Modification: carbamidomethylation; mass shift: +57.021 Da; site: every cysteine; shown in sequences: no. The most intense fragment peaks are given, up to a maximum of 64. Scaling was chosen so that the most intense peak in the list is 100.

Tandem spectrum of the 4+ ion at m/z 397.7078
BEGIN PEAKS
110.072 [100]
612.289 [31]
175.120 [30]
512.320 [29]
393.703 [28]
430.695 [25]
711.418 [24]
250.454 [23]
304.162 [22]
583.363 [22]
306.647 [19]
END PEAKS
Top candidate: IRIEAQQHGGGHER 99%
Chemical formula: C65H106N26O21
Monoisotopic mass: 1586.8026 Da
Precursor mass error: -0.3 ppm
Matched intensity: 92%
Bond coverage: 7 of 13
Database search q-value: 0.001
Protein: Cysteine desulfurase IscS (iscS, Q7N224)
Taxon: Photorhabdus laumondii
Measured neutral mass: 1586.802 Da
Fragment matches: 110.072 Imm-H; 175.120 y1; 250.454 y7+++; 304.162 y2; 306.647 y6++; 430.695 y8-NH3++; 512.320 b4; 583.363 b5; 612.289 y6; 711.418 b6

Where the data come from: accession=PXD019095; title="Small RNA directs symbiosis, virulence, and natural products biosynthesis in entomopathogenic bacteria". organism=Photorhabdus laumondii. Digestion was done with trypsin. Which instrument? Q Exactive.